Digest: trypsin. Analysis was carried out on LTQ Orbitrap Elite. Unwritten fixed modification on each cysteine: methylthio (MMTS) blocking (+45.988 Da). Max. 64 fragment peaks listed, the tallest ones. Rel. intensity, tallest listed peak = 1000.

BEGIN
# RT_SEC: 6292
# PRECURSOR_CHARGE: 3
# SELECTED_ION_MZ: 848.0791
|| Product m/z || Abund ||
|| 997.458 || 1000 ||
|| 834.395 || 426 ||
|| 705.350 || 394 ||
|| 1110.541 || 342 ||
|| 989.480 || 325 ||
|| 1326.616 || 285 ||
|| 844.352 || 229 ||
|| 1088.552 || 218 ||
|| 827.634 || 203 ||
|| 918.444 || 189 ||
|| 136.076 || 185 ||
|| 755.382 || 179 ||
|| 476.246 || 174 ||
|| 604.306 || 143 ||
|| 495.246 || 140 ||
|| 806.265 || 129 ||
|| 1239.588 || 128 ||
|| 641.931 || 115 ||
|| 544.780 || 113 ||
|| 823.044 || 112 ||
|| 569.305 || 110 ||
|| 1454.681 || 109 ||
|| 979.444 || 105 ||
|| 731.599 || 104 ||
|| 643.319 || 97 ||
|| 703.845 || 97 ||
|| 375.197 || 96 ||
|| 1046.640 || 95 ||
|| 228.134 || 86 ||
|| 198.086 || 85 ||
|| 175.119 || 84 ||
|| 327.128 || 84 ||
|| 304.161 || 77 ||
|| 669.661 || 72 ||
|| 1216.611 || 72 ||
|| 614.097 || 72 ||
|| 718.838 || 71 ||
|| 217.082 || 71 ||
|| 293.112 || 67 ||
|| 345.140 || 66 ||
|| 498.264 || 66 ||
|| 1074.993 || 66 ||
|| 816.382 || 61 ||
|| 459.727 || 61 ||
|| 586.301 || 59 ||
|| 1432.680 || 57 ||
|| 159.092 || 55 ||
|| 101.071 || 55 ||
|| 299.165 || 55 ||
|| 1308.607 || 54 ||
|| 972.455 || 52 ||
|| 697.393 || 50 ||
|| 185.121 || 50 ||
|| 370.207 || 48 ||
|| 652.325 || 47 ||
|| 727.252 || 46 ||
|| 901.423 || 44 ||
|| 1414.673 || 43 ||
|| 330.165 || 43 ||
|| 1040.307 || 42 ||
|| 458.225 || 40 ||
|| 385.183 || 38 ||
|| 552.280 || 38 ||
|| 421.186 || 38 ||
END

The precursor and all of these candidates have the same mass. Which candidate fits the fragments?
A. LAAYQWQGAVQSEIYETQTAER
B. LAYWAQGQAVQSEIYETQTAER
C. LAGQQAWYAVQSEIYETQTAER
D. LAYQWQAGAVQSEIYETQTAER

C, which is LAGQQAWYAVQSEIYETQTAER.

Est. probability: 0.99
Ion assignments:
| m/z | ion |
|---|---|
| 101.071 | imm. Q |
| 136.076 | imm. Y |
| 159.092 | imm. W |
| 175.119 | y1 |
| 217.082 | internal SE |
| 228.134 | internal VQ |
| 293.112 | internal YE |
| 304.161 | y2 |
| 327.128 | internal QSE-H2O |
| 330.165 | internal SEI |
| 345.140 | internal QSE |
| 370.207 | b4 |
| 375.197 | y3 |
| 385.183 | internal AGQQ |
| 421.186 | internal AWY |
| 458.225 | internal QSEI |
| 476.246 | y4 |
| 498.264 | b5 |
| 552.280 | b6-NH3 |
| 569.305 | b6 |
| 604.306 | y5 |
| 705.350 | y6 |
| 718.838 | y12-H2O^2 |
| 755.382 | b7 |
| 816.382 | y7-H2O |
| 834.395 | y7 |
| 901.423 | b8-NH3 |
| 918.444 | b8 |
| 972.455 | b9-NH3 |
| 979.444 | y8-H2O |
| 989.480 | b9 |
| 997.458 | y8 |
| 1088.552 | b10 |
| 1110.541 | y9 |
| 1216.611 | b11 |
| 1239.588 | y10 |
| 1308.607 | y11-H2O |
| 1326.616 | y11 |
| 1414.673 | b13-H2O |
| 1432.680 | b13 |
| 1454.681 | y12 |